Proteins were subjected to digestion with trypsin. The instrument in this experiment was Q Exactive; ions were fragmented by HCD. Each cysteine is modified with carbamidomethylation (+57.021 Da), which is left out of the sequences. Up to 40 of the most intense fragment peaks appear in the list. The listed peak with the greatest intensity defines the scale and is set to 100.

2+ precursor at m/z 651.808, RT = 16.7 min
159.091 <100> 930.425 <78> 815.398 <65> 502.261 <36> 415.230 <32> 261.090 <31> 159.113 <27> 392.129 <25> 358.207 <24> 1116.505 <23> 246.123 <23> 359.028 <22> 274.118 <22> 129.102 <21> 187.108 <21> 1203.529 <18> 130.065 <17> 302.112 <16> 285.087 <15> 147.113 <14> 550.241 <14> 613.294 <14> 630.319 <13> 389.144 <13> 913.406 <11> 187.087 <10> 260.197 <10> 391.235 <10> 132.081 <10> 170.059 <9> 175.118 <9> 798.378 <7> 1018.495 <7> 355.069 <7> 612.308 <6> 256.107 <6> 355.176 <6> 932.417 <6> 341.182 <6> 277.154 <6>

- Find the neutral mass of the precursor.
  1301.601 Da, from (m/z − 1.00728) × 2.

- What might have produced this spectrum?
  VSWDGQQSGPNK
Reliability: 99%

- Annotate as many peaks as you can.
  147.113 (y1 +K), 358.207 (y3 +PN), 415.230 (y4 +G), 502.261 (y5 +S), 630.319 (y6 +Q), 815.398 (y8 +GQ), 930.425 (y9 +D), 1116.505 (y10 +W), 1203.529 (y11 +S), 187.108 (b2 +VS), 129.102 (y1-H2O), 341.182 (y3-NH3), 612.308 (y6-H2O), 613.294 (y6-NH3), 798.378 (y8-NH3), 913.406 (y9-NH3), 550.241 (y10-NH3 2+), 355.176 (b3-H2O), 159.113 (a2), 246.123 (internal-SW-CO), 256.107 (internal-SW-H2O), 274.118 (internal-SW), 302.112 (internal-WD), 389.144 (internal-SWD), 159.091 (immonium W)

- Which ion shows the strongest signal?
  The identity of the m/z 159.091 peak is immonium W: the immonium ion of tryptophan.

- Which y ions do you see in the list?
  y1, y3, y4, y5, y6, y8, y9, y10 and y11.

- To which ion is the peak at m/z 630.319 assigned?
  The peak at m/z 630.319 is the ion y6, which here means the last 6 residues (QSGPNK), charge 1+.

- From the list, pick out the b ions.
  b2.